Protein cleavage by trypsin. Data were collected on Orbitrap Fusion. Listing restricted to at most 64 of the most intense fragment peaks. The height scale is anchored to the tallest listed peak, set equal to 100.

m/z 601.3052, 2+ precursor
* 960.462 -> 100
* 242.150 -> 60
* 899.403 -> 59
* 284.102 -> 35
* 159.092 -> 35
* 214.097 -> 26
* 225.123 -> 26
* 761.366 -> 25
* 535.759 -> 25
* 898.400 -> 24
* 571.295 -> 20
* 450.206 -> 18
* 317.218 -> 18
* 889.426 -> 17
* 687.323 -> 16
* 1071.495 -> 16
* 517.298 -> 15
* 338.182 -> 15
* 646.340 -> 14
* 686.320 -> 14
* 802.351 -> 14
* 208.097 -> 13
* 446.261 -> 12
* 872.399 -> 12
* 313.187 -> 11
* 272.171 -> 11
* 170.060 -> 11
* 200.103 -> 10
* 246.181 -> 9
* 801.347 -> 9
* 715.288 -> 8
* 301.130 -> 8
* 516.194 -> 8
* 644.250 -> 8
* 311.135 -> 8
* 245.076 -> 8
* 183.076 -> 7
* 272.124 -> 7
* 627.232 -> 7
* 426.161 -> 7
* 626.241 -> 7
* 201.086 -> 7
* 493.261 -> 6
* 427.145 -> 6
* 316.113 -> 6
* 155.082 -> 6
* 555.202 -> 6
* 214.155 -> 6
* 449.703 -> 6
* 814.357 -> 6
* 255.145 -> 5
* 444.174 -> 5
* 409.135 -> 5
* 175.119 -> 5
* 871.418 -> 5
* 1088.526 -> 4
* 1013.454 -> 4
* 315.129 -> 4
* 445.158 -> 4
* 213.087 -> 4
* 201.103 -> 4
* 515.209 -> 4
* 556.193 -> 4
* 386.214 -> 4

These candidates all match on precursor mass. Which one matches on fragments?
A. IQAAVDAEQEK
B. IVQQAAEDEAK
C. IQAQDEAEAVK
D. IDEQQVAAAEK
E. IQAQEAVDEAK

Answer: C

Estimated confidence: 99%
Interpreted peaks: {"y(9)": 960.462, "b(2)": 242.150, "b(2)-NH3": 225.123, "y(7)": 761.366, "y(10)-H2O++": 535.759, "y(3)": 317.218, "y(8)": 889.426, "y(10)-NH3": 1071.495, "y(5)": 517.298, "y(6)": 646.340, "y(4)": 446.261, "y(8)-NH3": 872.399, "b(3)": 313.187, "internal-QA": 200.103, "y(2)": 246.181, "internal-DE": 245.076, "internal-EA-H2O": 183.076, "internal-AEA": 272.124, "internal-EA": 201.086, "internal-DEA": 316.113, "a(2)": 214.155, "internal-AQDE": 444.174, "y(8)-H2O": 871.418, "y(10)": 1088.526, "internal-AQD": 315.129, "internal-DEAE": 445.158}
Probably mixed in: WNPDDGQNPR (2+), giving y(1) 175.119, y(2) 272.171, b(2) 301.130, y(3) 386.214, y(5) 571.295, y(6) 686.320, y(7) 801.347, y(8) 898.400